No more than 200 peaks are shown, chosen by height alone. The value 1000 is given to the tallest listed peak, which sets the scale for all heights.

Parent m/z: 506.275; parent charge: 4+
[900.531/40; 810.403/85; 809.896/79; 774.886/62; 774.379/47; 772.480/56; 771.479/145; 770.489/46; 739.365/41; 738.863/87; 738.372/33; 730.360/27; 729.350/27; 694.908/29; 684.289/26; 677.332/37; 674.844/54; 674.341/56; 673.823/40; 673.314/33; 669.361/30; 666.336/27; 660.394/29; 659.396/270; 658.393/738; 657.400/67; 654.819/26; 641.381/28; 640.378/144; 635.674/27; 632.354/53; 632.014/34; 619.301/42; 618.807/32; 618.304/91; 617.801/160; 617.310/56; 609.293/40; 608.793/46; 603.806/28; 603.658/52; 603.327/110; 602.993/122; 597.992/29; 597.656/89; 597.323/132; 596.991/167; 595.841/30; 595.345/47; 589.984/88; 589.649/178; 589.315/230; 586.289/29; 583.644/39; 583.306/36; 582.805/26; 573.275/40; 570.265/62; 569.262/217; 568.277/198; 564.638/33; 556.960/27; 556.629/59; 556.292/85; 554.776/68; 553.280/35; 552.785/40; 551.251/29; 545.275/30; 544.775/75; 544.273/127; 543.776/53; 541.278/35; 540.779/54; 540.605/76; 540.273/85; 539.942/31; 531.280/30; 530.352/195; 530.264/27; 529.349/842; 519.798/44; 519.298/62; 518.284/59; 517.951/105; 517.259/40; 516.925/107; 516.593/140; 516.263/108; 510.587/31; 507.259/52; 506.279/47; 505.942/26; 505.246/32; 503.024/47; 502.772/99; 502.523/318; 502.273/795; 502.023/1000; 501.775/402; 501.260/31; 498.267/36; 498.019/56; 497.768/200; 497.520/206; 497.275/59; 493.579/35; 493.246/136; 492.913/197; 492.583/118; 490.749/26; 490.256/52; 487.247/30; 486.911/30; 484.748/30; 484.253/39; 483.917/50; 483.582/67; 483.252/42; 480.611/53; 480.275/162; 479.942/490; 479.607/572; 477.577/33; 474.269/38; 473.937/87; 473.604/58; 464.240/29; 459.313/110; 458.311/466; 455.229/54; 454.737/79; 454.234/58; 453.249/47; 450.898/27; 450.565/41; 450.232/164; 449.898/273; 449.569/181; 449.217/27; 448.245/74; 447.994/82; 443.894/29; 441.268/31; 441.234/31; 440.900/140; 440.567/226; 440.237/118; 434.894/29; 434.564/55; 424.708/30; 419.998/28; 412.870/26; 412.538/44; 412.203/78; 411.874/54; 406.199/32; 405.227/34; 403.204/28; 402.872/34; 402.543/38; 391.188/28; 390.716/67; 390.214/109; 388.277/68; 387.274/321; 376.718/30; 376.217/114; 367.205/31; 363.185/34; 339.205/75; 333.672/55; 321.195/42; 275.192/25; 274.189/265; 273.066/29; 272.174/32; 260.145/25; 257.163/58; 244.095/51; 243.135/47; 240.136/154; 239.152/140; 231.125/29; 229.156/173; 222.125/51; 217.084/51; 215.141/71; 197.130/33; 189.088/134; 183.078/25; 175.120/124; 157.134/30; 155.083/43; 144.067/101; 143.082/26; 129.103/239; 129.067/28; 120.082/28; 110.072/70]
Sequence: QKVDDDRKHEIEAAIVR - very high
PTMs: none | Bond coverage: 14 of 16 | Protein: Cullin-3 (CUL3, Q13618) | Organism: Homo sapiens | Measured neutral mass: 2021.071 Da | Order not shown by the fragments: R7-K8, H9-E10
What each peak is:
y1: 175.120
y2: 274.189
y3: 387.274
y4: 458.311
y5: 529.349
y6: 658.393
y7: 771.479
y9^2+: 519.298
y11^3+: 441.268
y12^3+: 479.607
y13^3+: 517.951
y14^3+: 556.292
y15^3+: 589.315
y16^3+: 632.014
b2: 257.163
b5: 586.289
y6-H2O: 640.378
b2-H2O: 239.152
b2-NH3: 240.136
b3-NH3: 339.205
b4-H2O: 453.249
b4-NH3: 454.234
b5-H2O: 568.277
b5-NH3: 569.262
b6-NH3: 684.289
b8-NH3^2+: 484.748
b9-H2O^2+: 552.785
b10-H2O^2+: 617.310
b10-NH3^2+: 617.801
b11-NH3^2+: 674.341
b12-H2O^2+: 738.372
b12-NH3^2+: 738.863
b13-NH3^2+: 774.379
b14-NH3^2+: 809.896
p-H2O^4+: 501.775
p-NH3^4+: 502.023
p^4+: 506.279
internal AA: 143.082
internal EI-CO: 215.141
internal EI: 243.135
immonium H: 110.072
y2 isotope: 275.192
y3 isotope: 388.277
y4 isotope: 459.313
y12^3+ isotope: 479.942
y12^3+ 2nd isotope: 480.275
y12^3+ 3rd isotope: 480.611
p-NH3^4+ isotope: 502.273
p-NH3^4+ 2nd isotope: 502.523
p-NH3^4+ 3rd isotope: 502.772
y13^3+ isotope: 518.284
y9^2+ isotope: 519.798
y5 isotope: 530.352
y14^3+ isotope: 556.629
y14^3+ 2nd isotope: 556.960
b5-NH3 isotope: 570.265
y15^3+ isotope: 589.649
y15^3+ 2nd isotope: 589.984
b10-NH3^2+ isotope: 618.304
b10-NH3^2+ 2nd isotope: 618.807
y6-H2O isotope: 641.381
y6 isotope: 659.396
y6 2nd isotope: 660.394
b11-NH3^2+ isotope: 674.844
b12-NH3^2+ isotope: 739.365
y7 isotope: 772.480
b13-NH3^2+ isotope: 774.886
b14-NH3^2+ isotope: 810.403

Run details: The analysed material came from Homo sapiens. The peptides come from proteins digested with trypsin. Frag. method: HCD.